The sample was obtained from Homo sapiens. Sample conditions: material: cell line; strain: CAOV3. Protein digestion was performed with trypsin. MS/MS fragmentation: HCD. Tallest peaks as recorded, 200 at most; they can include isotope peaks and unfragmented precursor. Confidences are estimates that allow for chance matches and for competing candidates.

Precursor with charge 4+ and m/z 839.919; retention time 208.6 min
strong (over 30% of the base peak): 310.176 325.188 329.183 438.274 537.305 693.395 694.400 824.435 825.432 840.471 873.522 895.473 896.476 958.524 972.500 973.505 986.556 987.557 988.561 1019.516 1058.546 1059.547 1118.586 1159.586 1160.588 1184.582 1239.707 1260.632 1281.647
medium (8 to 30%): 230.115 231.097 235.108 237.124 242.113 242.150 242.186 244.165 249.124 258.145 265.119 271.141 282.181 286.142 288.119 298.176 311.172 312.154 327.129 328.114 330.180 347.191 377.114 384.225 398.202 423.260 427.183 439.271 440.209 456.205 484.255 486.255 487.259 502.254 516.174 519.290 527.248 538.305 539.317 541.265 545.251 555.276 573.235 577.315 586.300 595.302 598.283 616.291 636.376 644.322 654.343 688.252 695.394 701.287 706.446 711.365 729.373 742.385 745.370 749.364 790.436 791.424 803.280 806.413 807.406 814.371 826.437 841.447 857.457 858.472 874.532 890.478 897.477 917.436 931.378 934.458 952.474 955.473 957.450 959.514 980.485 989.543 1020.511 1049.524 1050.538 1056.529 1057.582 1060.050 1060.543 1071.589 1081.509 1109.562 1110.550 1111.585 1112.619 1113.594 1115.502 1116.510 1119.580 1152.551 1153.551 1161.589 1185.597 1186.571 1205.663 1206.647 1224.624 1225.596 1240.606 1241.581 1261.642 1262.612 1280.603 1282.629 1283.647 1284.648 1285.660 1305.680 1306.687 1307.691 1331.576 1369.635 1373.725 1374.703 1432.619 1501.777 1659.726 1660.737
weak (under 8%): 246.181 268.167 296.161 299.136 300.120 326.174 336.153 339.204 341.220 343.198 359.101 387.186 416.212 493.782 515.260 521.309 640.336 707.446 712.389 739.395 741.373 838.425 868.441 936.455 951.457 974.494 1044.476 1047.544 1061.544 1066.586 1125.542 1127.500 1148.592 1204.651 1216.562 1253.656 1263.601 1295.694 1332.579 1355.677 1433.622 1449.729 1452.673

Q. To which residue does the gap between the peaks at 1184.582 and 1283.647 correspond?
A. A difference of 99.065 is observed; it matches valine (V), residue mass 99.068.

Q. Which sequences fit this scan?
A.
- GAVTSEALKDPDVC(cam)TDPVQLTTYAMGVNIYK: confident, 99%

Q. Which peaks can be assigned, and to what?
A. [(271.141, "int(GVN)"), (288.119, "int(SEA)"), (310.176, "y2"), (311.172, "b4-H2O"), (312.154, "int(PDV)"), (325.188, "int(PVQ)"), (328.114, "int(DPD)"), (329.183, "b4"), (336.153, "int(TYA)"), (341.220, "int(VQL)"), (343.198, "int(QLT)"), (359.101, "int(C(cam)TD-H2O)"), (377.114, "int(C(cam)TD)"), (384.225, "int(GVNI)"), (398.202, "b5-H2O"), (416.212, "b5"), (423.260, "y3"), (427.183, "int(DPDV)"), (438.274, "int(PVQL)"), (519.290, "y4-H2O"), (527.248, "b6-H2O"), (537.305, "y4"), (538.305, "y4 13C"), (539.317, "int(PVQLT)"), (545.251, "b6"), (573.235, "int(PDVC(cam)T)"), (598.283, "b7-H2O"), (616.291, "b7"), (636.376, "y5"), (693.395, "y6"), (694.400, "y6 13C"), (711.365, "b8-H2O"), (729.373, "b8"), (742.385, "y13-H2O++"), (807.406, "y7-NH3"), (824.435, "y7"), (825.432, "y7 13C"), (826.437, "y7 13C2"), (895.473, "y8"), (896.476, "y8 13C"), (897.477, "y8 13C2"), (955.473, "b10-NH3"), (972.500, "b10"), (973.505, "b10 13C"), (1058.546, "y9"), (1059.547, "y9 13C"), (1060.543, "y9 13C2"), (1061.544, "y9 13C3"), (1159.586, "y10"), (1160.588, "y10 13C"), (1161.589, "y10 13C2"), (1184.582, "b12"), (1241.581, "y22-H2O++"), (1260.632, "y11"), (1261.642, "y11 13C"), (1283.647, "b13"), (1284.648, "b13 13C"), (1285.660, "b13 13C2"), (1373.725, "y12"), (1501.777, "y13")]